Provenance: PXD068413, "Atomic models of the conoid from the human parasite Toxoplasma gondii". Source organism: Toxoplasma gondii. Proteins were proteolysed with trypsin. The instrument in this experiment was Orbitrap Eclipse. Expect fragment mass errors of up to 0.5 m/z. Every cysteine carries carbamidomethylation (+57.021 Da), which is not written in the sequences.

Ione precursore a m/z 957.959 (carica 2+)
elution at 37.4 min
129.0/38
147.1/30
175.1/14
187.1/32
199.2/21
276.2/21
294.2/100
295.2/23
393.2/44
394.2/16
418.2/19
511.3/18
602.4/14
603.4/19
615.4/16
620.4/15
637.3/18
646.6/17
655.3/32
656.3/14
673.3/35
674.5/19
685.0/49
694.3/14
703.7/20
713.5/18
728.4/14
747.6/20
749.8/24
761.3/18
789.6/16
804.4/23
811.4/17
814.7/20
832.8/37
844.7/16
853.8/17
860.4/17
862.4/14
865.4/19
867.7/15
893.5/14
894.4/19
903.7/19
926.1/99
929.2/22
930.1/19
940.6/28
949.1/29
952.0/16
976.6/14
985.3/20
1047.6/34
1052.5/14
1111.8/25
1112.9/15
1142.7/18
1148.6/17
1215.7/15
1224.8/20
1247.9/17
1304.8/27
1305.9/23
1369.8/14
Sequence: GESGSEGSLSEKM(+15.99)NIVFK
Estimated confidence: 99%
Molecular formula: C80H131N21O31S
Calculated monoisotopic mass: 1913.9041 Da
Bond coverage: 9 of 17
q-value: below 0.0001
Order taken from the database: G1-E2, S3-S5, G7-L9, S10-K12, N14-I15
Ions assigned: y1-H2O+ 129.0, y1+ 147.1, b2+ 187.1, y2-H2O+ 276.2, y2+ 294.2, y3+ 393.2, y3+ iso1 394.2, b5+ 418.2, y5-H2O+ 602.4, y5-NH3+ 603.4, y5+ 620.4, b8-H2O+ 673.3, b8-H2O+ iso1 674.5, y12++ 685.0, b9+ 804.4, parent-H2O++ 949.1, b12+ 1148.6